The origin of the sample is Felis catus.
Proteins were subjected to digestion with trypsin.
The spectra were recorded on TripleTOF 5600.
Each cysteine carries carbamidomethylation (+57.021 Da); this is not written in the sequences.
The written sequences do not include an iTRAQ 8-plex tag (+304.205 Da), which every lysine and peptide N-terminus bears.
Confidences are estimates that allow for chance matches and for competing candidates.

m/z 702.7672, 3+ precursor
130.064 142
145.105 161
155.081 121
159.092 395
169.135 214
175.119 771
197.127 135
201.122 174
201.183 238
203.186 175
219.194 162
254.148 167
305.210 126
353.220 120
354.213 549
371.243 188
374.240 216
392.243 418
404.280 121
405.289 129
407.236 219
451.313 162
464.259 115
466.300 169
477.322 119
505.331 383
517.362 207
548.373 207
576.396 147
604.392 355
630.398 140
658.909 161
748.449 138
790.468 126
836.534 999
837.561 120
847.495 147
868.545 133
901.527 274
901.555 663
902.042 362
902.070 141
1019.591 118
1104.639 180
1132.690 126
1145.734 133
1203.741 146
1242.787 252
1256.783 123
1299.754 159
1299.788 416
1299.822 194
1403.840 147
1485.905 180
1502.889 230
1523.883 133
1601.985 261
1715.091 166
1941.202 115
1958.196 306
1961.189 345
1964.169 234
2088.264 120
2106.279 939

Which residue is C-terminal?
Arginine [R].

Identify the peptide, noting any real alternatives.
SLVWGPGLRPGVVLPVR
Confidence: 99%
Other candidates: n/a

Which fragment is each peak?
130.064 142 n/a
145.105 161 n/a
155.081 121 int. GP
159.092 395 immonium W
169.135 214 int. PV-CO
175.119 771 y1
197.127 135 int. PV
201.122 174 n/a
201.183 238 n/a
203.186 175 n/a
219.194 162 n/a
254.148 167 int. PGV
305.210 126 whole tag
353.220 120 n/a
354.213 549 y3-NH3
371.243 188 y3
374.240 216 n/a
392.243 418 b1
404.280 121 n/a
405.289 129 n/a
407.236 219 n/a
451.313 162 n/a
464.259 115 n/a
466.300 169 int. PGVVL
477.322 119 n/a
505.331 383 b2
517.362 207 n/a
548.373 207 n/a
576.396 147 a3
604.392 355 b3
630.398 140 y12++
658.909 161 y13++
748.449 138 n/a
790.468 126 b4
836.534 999 y8
837.561 120 n/a
847.495 147 b5
868.545 133 b14++
901.527 274 n/a
901.555 663 n/a
902.042 362 n/a
902.070 141 n/a
1019.591 118 n/a
1104.639 180 n/a
1132.690 126 n/a
1145.734 133 y11-NH3
1203.741 146 n/a
1242.787 252 y12-NH3
1256.783 123 n/a
1299.754 159 n/a
1299.788 416 y13-NH3
1299.822 194 n/a
1403.840 147 n/a
1485.905 180 n/a
1502.889 230 y14
1523.883 133 b12
1601.985 261 y15
1715.091 166 n/a
1941.202 115 n/a
1958.196 306 n/a
1961.189 345 n/a
1964.169 234 n/a
2088.264 120 n/a
2106.279 939 precursor

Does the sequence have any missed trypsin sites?
Missed sites: 0.

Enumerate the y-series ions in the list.
y1, y3, y8, y12, y13, y14 and y15.

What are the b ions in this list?
b1, b2, b3, b4, b5, b12 and b14.

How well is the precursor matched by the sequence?
Calculated m/z: 702.7666; error: +0.8 ppm.